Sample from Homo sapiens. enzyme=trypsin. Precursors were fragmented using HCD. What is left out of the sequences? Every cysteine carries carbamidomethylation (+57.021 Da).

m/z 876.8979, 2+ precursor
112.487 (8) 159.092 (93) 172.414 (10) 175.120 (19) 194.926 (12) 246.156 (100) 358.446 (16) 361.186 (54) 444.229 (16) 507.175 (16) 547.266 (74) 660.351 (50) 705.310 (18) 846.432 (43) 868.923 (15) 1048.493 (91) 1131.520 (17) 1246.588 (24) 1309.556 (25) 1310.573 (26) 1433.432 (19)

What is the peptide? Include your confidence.
1) SGLWNM(+15.99)SDWIWDAR (very strong, 99%)

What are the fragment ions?
159.092 [immonium W], 175.120 [y1+], 246.156 [y2+], 361.186 [y3+], 444.229 [b4+], 547.266 [y4+], 660.351 [y5+], 705.310 [b6+], 846.432 [y6+], 1048.493 [y8+], 1309.556 [y10+]

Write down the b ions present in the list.
b4 and b6.

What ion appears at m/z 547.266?
The peak at m/z 547.266 is the ion y4+, which here means the last 4 residues (WDAR), charge 1+.

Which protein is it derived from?
tRNA (34-2'-O)-methyltransferase regulator WDR6 (WDR6, Q9NNW5), residues 110 to 123.